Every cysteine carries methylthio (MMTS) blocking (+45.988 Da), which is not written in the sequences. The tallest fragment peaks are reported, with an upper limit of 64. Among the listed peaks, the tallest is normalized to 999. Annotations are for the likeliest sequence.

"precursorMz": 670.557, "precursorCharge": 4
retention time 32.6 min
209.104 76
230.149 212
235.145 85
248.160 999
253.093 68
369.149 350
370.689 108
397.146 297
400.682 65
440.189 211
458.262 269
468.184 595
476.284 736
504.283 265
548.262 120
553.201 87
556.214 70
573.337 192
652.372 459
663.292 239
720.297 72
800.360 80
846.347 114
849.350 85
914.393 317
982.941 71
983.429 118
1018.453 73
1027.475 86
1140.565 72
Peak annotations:
int. HA	209.104
y2-H2O	230.149
y2	248.160
int. DH	253.093
a4	369.149
b4	397.146
y7 2+	400.682
a5	440.189
b5	468.184
y5	548.262
y6	663.292
y7	800.360
b9	846.347
y8	914.393
y9	1027.475
y10	1140.565
ID: GSDHAPSGHHQYHQLINHDANDTK
Confidence: high
Formula: C112H163N39O39 | Calculated mass: 2678.1970 Da | Intensity explained: 59% | Bonds covered: 10 of 23 | From protein: Tricalbin-3 (TCB3, Q03640) | Protein positions: 40-63 | Organism: Saccharomyces cerevisiae | Observed mass: 2678.199 Da

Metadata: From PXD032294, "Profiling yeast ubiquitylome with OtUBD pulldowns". Source organism: Saccharomyces cerevisiae. The study tests an affinity resin built from a high-affinity ubiquitin-binding domain (OtUBD) for enriching ubiquitylated proteins from budding yeast lysates. One experiment compares OtUBD resin with a control resin under native and denaturing lysis. A second compares OtUBD-enriched ubiquitylomes of wild-type yeast with E3 ligase deletion strains (bre1Δ, pib1Δ) by label-free quantitation. Experimental condition: material: whole cell lysate, affinity pulldown eluate; medium: YPD; time: mid-exponential phase. Digest: trypsin. Instrument: Q Exactive.